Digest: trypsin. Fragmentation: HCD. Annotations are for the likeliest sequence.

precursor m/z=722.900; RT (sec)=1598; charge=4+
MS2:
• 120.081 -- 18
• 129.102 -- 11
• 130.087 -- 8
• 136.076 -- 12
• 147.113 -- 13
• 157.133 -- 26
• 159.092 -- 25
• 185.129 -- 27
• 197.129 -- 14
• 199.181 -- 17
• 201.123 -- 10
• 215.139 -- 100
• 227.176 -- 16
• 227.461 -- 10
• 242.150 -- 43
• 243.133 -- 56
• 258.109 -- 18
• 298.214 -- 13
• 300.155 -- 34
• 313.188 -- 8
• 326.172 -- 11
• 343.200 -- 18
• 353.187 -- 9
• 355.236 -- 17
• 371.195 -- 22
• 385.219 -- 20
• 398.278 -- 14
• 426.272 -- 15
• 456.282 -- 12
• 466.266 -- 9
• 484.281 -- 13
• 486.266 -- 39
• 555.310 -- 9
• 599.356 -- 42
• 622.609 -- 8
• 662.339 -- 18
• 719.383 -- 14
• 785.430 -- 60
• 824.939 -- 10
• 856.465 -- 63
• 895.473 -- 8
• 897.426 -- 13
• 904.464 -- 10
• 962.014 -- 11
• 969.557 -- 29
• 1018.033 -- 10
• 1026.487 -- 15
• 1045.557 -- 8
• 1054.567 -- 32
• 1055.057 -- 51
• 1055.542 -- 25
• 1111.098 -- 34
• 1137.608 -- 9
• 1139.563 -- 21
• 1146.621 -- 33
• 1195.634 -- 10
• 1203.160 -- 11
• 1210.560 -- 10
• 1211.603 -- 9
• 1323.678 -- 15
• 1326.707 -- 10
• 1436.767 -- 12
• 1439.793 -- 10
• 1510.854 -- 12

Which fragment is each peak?
F immonium (120.08), y1-H2O (129.10), y1-NH3 (130.09), y1 (147.11), internal AL-CO (157.13), W immonium (159.09), internal AL (185.13), internal LL-CO (199.18), a2 (215.14), internal LL (227.18), internal GAL (242.15), b2 (243.13), internal EGA (258.11), internal ALL (298.21), b3 (300.16), a4 (343.20), b4-H2O (353.19), internal GALL (355.24), b4 (371.20), y3 (385.22), a5 (456.28), b5-H2O (466.27), b5 (484.28), y4 (486.27), y5 (599.36), y6 (785.43), y7 (856.47), b17-NH3(2+) (895.47), y16(2+) (962.01), y8 (969.56), y18-H2O(2+) (1045.56), y18(2+) (1054.57), y19(2+) (1111.10), y20-H2O(2+) (1137.61), y20(2+) (1146.62), y21(2+) (1203.16), y11 (1326.71), y12 (1439.79), y13 (1510.85)

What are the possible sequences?
LEGALLALGQFQHALDELLAWLTHTK (firm, 99%)